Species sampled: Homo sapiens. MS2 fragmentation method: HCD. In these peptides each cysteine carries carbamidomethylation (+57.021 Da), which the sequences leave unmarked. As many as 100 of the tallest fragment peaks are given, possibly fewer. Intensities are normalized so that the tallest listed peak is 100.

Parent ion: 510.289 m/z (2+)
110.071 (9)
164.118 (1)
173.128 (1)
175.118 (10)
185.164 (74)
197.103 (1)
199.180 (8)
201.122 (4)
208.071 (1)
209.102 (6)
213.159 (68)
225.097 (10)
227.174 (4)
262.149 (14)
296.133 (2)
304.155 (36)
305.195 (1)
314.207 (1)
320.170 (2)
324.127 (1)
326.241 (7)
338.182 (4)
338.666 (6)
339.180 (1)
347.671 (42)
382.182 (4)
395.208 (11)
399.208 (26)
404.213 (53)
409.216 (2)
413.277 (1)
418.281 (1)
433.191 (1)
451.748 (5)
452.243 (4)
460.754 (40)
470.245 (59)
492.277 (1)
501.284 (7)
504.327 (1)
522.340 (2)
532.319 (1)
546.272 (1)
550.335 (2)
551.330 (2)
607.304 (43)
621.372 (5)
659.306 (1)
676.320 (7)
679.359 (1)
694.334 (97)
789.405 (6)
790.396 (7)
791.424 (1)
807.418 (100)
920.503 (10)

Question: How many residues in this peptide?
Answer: Residues: 9.

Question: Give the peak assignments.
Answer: y1 +R 175.118, y2 +S 262.149, y3 +H 399.208, y4 +A 470.245, y5 +H 607.304, y5++ 304.155, y6 +S 694.334, y6++ 347.671, y7 +L 807.418, y7++ 404.213, y8 +L 920.503, y8++ 460.754, b2 +VL 213.159, b3 +L 326.241, b4 +S 413.277, b5 +H 550.335, b6 +A 621.372, y3-NH3 382.182, y6-H2O 676.320, y6-H2O++ 338.666, y7-H2O 789.405, y7-NH3 790.396, y7-H2O++ 395.208, y8-H2O++ 451.748, b5-H2O 532.319, a2 185.164, a5 522.340, prec-H2O++ 501.284, int. LS-CO 173.128, int. SH-CO 197.103, int. LL-CO 199.180, int. LS 201.122, int. HA 209.102, int. SH 225.097, int. LL 227.174, int. SHA 296.133, int. LLS 314.207, int. LSH-H2O 320.170, int. LSH 338.182, int. LSHA 409.216, int. SHAH 433.191, imm(H) 110.071

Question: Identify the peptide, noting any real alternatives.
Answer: VLLSHAHSR
Est. probability: 99%

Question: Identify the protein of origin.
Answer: Zinc finger protein 692 (ZNF692, Q9BU19), residues 84 to 92.